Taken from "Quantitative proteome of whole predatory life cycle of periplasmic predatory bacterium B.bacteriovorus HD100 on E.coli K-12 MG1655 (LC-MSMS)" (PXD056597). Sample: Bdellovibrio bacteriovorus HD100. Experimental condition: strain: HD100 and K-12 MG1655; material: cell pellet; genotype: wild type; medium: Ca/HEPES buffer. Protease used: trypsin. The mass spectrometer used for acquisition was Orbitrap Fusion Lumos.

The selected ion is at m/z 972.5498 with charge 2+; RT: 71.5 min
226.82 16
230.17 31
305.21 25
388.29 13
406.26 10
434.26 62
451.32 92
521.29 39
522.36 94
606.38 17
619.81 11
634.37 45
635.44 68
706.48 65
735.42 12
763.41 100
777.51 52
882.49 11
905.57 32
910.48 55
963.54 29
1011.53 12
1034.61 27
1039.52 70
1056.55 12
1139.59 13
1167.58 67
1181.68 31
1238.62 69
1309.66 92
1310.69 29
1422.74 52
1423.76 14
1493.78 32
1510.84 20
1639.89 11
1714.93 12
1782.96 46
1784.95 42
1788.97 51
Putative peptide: [TMTpro]-ESLEFEQAALAK[TMTpro]
Confidence: 99%
Modified residues: a TMTpro tag on the N-terminus and a TMTpro tag on K12 | Chemical formula: C75[13C]14H144N16[15N]4O27 | Precursor error: -0.5 ppm | Matched intensity: 82% | Bonds covered: 11 of 11 | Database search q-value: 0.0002 | Source protein: Bacterioferritin (bfr, Q6MMV9) | Protein positions: 91-102 | Measured neutral mass: 1943.085 Da | Residues whose order the peaks leave open: none
Fragment assignments:
226.82 16 unknown
230.17 31 unknown
305.21 25 whole tag
388.29 13 unknown
406.26 10 a1
434.26 62 b1
451.32 92 y1
521.29 39 b2
522.36 94 y2
606.38 17 a3
619.81 11 unknown
634.37 45 b3
635.44 68 y3
706.48 65 y4
735.42 12 a4
763.41 100 b4
777.51 52 y5
882.49 11 a5
905.57 32 y6
910.48 55 b5
963.54 29 precursor-H2O(2+)
1011.53 12 a6
1034.61 27 y7
1039.52 70 b6
1056.55 12 unknown
1139.59 13 a7
1167.58 67 b7
1181.68 31 y8
1238.62 69 b8
1309.66 92 b9
1310.69 29 unknown
1422.74 52 b10
1423.76 14 unknown
1493.78 32 b11
1510.84 20 y11
1639.89 11 unknown
1714.93 12 unknown
1782.96 46 unknown
1784.95 42 unknown
1788.97 51 unknown